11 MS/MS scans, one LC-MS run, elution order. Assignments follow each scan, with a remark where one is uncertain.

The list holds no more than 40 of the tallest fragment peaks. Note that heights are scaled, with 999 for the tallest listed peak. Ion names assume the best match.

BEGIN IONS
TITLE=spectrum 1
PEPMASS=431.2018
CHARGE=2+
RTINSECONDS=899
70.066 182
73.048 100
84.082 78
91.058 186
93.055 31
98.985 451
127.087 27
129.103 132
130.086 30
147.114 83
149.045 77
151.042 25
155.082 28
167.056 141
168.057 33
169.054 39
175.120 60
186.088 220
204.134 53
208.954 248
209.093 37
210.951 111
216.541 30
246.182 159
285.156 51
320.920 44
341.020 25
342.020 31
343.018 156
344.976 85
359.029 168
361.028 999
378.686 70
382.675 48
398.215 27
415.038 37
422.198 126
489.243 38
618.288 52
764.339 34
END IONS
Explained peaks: 147.11 y1 +K | 204.13 y2 +G | 398.22 y4 +GH | 764.34 y8 | 382.68 y8^2 | 155.08 b2 +PG | 129.10 y1-H2O | 130.09 y1-NH3 | 127.09 a2 | 422.20 prec-H2O^2 | 70.07 P immonium | 84.08 K-NH3 immonium
Ranked matches: {"PGDGHGHGK": 0.80}

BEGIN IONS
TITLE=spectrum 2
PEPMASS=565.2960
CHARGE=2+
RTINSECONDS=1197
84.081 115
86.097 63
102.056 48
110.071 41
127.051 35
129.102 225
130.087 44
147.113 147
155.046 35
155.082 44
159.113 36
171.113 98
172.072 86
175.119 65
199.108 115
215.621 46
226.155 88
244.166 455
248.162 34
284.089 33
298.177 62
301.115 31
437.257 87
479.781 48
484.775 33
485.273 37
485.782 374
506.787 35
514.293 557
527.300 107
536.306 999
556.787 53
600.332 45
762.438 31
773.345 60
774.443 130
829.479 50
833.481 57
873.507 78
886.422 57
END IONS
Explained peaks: 147.11 y1 +K | 244.17 y2 +P | 600.33 y5 +Q(deam)NI | 829.48 y7 +TK | 172.07 b2 +GN | 301.12 b3 +E | 773.35 b7 | 886.42 b8 +I | 129.10 y1-H2O | 130.09 y1-NH3 | 226.16 y2-H2O | 155.05 b2-NH3 | 284.09 b3-NH3 | 556.79 prec-NH3^2 | 485.27 internal KQ(deam)NI | 84.08 K-NH3 immonium | 86.10 L/I immonium | 102.06 E immonium
Ranked matches: {"GNETKQ(deam)NIPK": 0.55, "GNETKQN(deam)IPK": 0.40}

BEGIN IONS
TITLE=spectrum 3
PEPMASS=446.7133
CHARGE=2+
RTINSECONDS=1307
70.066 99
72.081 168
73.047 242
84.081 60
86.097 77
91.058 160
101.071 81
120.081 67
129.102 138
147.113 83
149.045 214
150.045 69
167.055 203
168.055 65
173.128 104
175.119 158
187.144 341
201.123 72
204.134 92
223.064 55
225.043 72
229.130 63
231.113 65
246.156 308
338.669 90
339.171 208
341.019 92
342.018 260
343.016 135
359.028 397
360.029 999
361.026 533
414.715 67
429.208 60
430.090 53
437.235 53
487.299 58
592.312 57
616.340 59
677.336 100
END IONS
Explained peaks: 175.12 y1 +R | 487.30 y4 +ALQ | 616.34 y5 +E | 414.72 prec-CH4SO^2 | 86.10 L/I immonium | 101.07 Q immonium
Ranked matches: {"M(ox)EEALQR": 0.70}

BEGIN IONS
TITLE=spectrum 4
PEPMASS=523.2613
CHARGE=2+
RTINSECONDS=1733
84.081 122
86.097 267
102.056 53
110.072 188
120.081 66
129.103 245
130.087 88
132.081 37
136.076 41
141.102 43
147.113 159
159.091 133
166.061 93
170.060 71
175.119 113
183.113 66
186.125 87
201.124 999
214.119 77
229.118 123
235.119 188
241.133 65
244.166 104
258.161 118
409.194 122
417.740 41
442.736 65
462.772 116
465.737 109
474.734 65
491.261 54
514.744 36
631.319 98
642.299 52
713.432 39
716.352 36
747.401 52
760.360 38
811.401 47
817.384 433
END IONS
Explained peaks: 147.11 y1 +K | 811.40 y7 | 474.73 y8^2 +H | 235.12 b2 +PH | 129.10 y1-H2O | 130.09 y1-NH3 | 747.40 y7-CH4SO | 442.74 y8-CH4SO^2 | 465.74 y8-H2O^2 | 491.26 prec-CH4SO^2 | 514.74 prec-NH3^2 | 84.08 K-NH3 immonium | 86.10 L/I immonium | 102.06 E immonium | 110.07 H immonium | 120.08 F immonium
Ranked matches: {"PHFGELAM(ox)K": 0.50}

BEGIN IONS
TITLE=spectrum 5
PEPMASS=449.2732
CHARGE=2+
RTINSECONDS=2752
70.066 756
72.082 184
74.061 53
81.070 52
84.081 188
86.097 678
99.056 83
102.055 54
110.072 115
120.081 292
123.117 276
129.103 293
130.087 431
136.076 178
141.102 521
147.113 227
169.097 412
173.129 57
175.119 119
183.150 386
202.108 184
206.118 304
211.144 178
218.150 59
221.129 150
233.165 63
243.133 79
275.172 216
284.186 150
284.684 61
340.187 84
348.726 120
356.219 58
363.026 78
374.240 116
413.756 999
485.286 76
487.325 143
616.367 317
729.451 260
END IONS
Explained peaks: 147.11 y1 +K | 218.15 y2 +A | 275.17 y3 +G | 374.24 y4 +V | 487.33 y5 +L | 616.37 y6 +E | 729.45 y7 +L | 413.76 y8^2 +P | 169.10 b2 +AP | 129.10 y1-H2O | 130.09 y1-NH3 | 141.10 a2 | 183.15 internal PL-CO | 211.14 internal PL | 243.13 internal LE | 340.19 internal PLE | 356.22 internal LEL | 70.07 P immonium | 72.08 V immonium | 84.08 K-NH3 immonium | 86.10 L/I immonium | 102.06 E immonium
Ranked matches: {"APLELVGAK": 0.99}
Backbone bonds with an ion: 8 of 8

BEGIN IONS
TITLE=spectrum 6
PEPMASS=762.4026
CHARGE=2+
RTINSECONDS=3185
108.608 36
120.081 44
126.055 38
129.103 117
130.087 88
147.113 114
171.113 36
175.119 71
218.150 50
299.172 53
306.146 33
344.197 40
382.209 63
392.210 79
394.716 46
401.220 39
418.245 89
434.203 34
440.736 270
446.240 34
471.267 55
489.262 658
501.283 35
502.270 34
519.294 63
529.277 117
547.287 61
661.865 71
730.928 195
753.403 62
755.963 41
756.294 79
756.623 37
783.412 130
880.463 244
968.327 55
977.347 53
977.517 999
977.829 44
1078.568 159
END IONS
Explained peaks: 175.12 y1 +R | 471.27 y4 +PAQ | 783.41 y8 | 392.21 y8^2 | 880.46 y9 +P | 440.74 y9^2 | 977.52 y10 +P | 489.26 y10^2 | 1078.57 y11 +T | 299.17 b4 | 446.24 b5 +F | 547.29 b6 +T | 529.28 b6-H2O | 418.25 a5 | 519.29 a6 | 753.40 prec-H2O^2 | 171.11 internal GL | 306.15 internal GFT | 120.08 F immonium
Ranked matches: {"AGLGFTPPP(ox)GAAPAQR": 0.35}

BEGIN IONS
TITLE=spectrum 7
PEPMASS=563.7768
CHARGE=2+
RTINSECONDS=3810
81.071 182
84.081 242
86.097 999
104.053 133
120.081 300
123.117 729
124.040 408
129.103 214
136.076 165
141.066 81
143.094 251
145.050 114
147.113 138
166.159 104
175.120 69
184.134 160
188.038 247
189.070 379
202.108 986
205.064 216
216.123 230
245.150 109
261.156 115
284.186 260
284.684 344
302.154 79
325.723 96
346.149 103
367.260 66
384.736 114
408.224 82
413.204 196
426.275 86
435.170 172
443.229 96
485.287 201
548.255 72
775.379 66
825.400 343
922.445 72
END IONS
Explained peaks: 147.11 y1 +K | 825.40 y6 | 413.20 y6^2 | 189.07 b2 +MG | 302.15 b3 +I | 129.10 y1-H2O | 548.26 y4-NH3 | 435.17 internal PYC(pam) | 84.08 K-NH3 immonium | 86.10 L/I immonium | 104.05 M immonium | 136.08 Y immonium
Ranked matches: {"MGIPYC(pam)IMK": 0.30}

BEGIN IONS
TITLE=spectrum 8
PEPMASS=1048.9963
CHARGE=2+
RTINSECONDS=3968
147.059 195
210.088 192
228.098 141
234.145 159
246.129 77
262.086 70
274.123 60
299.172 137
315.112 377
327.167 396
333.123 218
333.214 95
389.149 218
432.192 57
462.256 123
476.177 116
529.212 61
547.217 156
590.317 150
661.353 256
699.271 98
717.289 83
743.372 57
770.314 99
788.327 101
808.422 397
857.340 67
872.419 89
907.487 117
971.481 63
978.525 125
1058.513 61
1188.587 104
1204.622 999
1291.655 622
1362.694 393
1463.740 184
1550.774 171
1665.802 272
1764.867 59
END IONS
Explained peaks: 234.15 y2 +SK | 333.21 y3 +V | 462.26 y4 +E | 590.32 y5 +Q | 661.35 y6 +A | 808.42 y7 +F | 907.49 y8 +V | 978.53 y9 +A | 1204.62 y11 +PE | 1291.66 y12 +S | 1362.69 y13 +A | 1463.74 y14 +T | 1550.77 y15 +S | 1665.80 y16 +D | 1764.87 y17 +V | 333.12 b3 +ASC(pam) | 432.19 b4 +V | 547.22 b5 +D | 315.11 b3-H2O | 529.21 b5-H2O | 717.29 b7-H2O | 788.33 b8-H2O | 246.13 internal C(pam)V-CO | 262.09 internal SC(pam) | 274.12 internal C(pam)V | 389.15 internal C(pam)VD
Ranked matches: {"ASC(pam)VDSTASPEAVFAQEVSK": 0.70}

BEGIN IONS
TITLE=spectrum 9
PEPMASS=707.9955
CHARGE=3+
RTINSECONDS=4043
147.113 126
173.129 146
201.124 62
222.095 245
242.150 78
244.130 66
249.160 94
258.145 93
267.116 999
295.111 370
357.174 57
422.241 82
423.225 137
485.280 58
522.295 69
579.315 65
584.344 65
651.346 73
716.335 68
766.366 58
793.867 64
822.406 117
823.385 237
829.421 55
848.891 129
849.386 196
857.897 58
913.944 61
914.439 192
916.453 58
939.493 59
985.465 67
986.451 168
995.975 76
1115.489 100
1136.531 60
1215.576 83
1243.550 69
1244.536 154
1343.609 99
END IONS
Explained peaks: 147.11 y1 +K | 423.23 y3 +FQ(deam) | 522.30 y4 +V | 651.35 y5 +E | 766.37 y6 +D | 823.39 y7 +G | 986.45 y8 +Y | 1115.49 y9 +E | 1244.54 y10 +E | 1343.61 y11 +V | 793.87 y13^2 +DK | 857.90 y14^2 +Q | 914.44 y15^2 +I | 995.98 y16^2 +Y | 295.11 b2 +MY | 1136.53 b9 | 258.15 y2-H2O | 848.89 y14-H2O^2 | 849.39 y14-NH3^2 | 267.12 a2 | 242.15 internal IQ | 244.13 internal DK
Ranked matches: {"MYIQDKVEEYGDEVFQ(deam)K": 0.95}
Backbone bonds with an ion: 14 of 16

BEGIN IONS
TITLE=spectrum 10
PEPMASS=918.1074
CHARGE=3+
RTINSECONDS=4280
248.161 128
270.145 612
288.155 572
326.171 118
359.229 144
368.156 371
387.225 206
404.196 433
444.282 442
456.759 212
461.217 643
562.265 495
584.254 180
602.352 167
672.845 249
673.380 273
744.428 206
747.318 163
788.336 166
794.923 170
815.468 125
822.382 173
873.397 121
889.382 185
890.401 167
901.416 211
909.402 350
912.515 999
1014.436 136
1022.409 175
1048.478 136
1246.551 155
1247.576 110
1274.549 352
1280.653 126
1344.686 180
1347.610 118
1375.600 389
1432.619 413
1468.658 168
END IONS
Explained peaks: 248.16 y2 +TK | 444.28 y4 +PV | 602.35 y6 +SA | 744.43 y8 +AA | 815.47 y9 +A | 912.52 y10 +P | 456.76 y10^2 | 1344.69 y14 | 672.85 y14^2 | 288.16 b3 +SSL | 387.23 b4 +V | 270.15 b3-H2O | 359.23 a4 | 326.17 internal PLD | 584.25 internal PLDEE | 747.32 internal PLDEEY
Ranked matches: {"SSLVPLDEEYMGSPSTM(ox)PAAASAPVTK": 0.85}
Backbone bonds with an ion: 9 of 26; Termini: one end was not made by the enzyme

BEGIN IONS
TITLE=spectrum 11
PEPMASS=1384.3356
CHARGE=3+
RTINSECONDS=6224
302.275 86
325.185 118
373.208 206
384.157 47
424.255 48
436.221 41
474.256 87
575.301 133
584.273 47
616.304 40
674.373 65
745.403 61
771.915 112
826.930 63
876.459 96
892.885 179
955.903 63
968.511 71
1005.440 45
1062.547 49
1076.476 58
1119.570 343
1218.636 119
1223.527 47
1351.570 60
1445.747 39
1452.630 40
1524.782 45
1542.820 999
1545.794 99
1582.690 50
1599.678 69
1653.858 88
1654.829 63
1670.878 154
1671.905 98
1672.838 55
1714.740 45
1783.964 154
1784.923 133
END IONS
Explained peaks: 373.21 y3 +PEK | 474.26 y4 +T | 575.30 y5 +T | 674.37 y6 +V | 745.40 y7 +A | 876.46 y8 +M | 1062.55 y10 +SV | 1119.57 y11 +G | 1218.64 y12 +V | 1445.75 y14 +NL | 1542.82 y15 +P | 771.92 y15^2 | 1670.88 y16 +Q | 1783.96 y17 +L | 616.30 b6 | 1005.44 b9 +C(pam)TN | 1076.48 b10 +A | 1223.53 b11 +M(ox) | 1351.57 b12 +Q | 1452.63 b13 +T | 1599.68 b14 +F | 1524.78 y15-H2O | 1653.86 y16-NH3 | 826.93 y16-H2O^2 | 1672.84 y31-NH3^2 | 1582.69 b14-NH3 | 325.19 internal PNL | 384.16 internal GYY | 424.26 internal PNLV
Ranked matches: {"WGASLTC(pam)TNAM(ox)QTFNASGYYILQPNLVGSVMAVTTPEK": 0.70}

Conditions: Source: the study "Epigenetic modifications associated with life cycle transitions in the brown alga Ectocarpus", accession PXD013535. The sample originates from Ectocarpus siliculosus. Experimental condition: strain: Ec32; material: histones from isolated nuclei; extract: acid-extracted histones, SDS-PAGE gel band, protease digest. The protease here was trypsin. Instrument and fragmentation method: Q Exactive HF-X, HCD.